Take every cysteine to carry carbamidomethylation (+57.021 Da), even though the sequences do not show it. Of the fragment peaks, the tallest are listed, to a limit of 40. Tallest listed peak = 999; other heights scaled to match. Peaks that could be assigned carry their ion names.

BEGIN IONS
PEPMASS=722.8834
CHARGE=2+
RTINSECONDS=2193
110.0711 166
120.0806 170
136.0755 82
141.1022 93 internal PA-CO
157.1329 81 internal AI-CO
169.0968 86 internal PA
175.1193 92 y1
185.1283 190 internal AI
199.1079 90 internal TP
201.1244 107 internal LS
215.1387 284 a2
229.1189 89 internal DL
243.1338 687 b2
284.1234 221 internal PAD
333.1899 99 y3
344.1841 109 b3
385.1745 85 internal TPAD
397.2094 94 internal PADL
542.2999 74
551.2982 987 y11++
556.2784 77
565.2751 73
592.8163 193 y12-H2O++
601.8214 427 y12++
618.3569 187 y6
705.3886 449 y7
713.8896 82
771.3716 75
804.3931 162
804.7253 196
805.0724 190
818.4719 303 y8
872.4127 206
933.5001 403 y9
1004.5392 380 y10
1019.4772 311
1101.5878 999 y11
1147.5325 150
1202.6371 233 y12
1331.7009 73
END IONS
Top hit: LETPADLSTAIASR - confident, 99%
Modified residues: none
Elemental formula: C61H105N17O23
Intensity explained: 77%
From protein: Thyroid peroxidase (TPO, P07202)

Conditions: Organism: Homo sapiens. Peptides were produced with trypsin as the protease. Precursors were fragmented using HCD.